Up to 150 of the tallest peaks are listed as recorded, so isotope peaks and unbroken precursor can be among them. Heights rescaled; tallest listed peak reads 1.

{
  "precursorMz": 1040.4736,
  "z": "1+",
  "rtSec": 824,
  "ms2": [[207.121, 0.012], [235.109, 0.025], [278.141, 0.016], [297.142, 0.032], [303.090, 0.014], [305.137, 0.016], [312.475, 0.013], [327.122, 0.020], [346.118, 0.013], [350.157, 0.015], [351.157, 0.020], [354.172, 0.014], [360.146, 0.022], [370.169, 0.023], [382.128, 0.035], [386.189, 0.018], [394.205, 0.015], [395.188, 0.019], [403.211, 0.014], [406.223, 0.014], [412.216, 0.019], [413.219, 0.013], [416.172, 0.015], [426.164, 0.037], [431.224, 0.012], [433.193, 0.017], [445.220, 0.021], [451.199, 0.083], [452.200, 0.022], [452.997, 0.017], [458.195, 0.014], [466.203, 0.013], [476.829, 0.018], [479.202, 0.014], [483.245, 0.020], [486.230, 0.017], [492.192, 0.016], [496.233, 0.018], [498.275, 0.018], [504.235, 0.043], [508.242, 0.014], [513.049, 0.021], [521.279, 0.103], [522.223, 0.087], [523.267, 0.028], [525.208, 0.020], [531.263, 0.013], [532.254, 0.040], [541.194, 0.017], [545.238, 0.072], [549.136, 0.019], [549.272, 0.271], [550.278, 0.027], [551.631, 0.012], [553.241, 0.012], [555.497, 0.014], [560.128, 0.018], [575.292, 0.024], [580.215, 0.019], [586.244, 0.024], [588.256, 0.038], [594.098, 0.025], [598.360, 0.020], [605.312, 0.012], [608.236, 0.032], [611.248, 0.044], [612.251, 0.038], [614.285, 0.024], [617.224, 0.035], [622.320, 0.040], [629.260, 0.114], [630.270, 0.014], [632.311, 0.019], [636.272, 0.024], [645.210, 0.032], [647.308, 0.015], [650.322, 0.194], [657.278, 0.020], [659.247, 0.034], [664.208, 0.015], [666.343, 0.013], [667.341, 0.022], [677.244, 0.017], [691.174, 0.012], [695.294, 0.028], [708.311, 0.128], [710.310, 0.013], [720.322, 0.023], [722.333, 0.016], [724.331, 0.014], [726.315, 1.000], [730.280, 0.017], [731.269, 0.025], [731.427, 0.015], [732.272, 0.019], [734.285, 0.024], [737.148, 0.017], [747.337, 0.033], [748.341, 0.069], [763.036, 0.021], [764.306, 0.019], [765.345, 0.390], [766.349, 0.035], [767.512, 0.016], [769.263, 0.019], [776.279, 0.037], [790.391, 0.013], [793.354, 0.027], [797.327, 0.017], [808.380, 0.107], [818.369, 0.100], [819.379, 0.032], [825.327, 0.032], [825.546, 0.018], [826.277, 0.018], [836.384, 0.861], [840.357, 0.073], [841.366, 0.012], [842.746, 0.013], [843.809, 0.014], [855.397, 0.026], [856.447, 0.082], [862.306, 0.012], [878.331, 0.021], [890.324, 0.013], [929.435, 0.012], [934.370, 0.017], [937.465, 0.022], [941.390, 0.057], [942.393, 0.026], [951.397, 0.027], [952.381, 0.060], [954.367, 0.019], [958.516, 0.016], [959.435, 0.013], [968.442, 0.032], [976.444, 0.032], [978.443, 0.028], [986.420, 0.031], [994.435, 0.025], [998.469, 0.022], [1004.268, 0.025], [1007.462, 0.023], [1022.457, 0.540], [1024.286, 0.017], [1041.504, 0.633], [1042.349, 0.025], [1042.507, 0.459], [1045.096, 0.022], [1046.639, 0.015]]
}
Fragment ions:
| m/z | ion |
|---|---|
| 629.260 | y5 |
| 726.315 | y6 |
| 840.357 | y7 |
| 941.390 | y8 |
| 412.216 | b4 |
| 549.272 | b5 |
| 650.322 | b6 |
| 765.345 | b7 |
| 836.384 | b8 |
| 611.248 | y5-H2O |
| 708.311 | y6-H2O |
| 394.205 | b4-H2O |
| 395.188 | b4-NH3 |
| 531.263 | b5-H2O |
| 532.254 | b5-NH3 |
| 632.311 | b6-H2O |
| 747.337 | b7-H2O |
| 818.369 | b8-H2O |
| 521.279 | a5 |
| 622.320 | a6 |
| 808.380 | a8 |
| 1022.457 | precursor-H2O |
| 522.223 | internal PHTDA |
| 550.278 | b5 iso1 |
| 630.270 | y5 iso1 |
| 766.349 | b7 iso1 |
| 819.379 | b8-H2O iso1 |
| 841.366 | y7 iso1 |
| 942.393 | y8 iso1 |
Suggested sequence: VTNPHTDAW
Match confidence: near certain
PTMs: none; Molecular formula: C46H65N13O15; Calculated mass: 1039.4723 Da; Share of listed intensity explained: 54%; Bonds covered: 8 of 8; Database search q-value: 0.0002; Source protein: Growth arrest and DNA damage-inducible protein GADD45 beta (GADD45B, O75293); Residues: 122-130; Organism: Homo sapiens; Neutral mass: 1039.466 Da

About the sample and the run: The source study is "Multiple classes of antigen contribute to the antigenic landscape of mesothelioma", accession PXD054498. The biological source of the sample is Homo sapiens. The sample: material: pleural effusion cells; clinical group: epithelioid malignant pleural mesothelioma; extract: HLA class I peptides (W6/32 immunoprecipitation). No digest: the peptides were measured without adding a protease. The instrument in this experiment was Bruker Daltonics timsTOF series.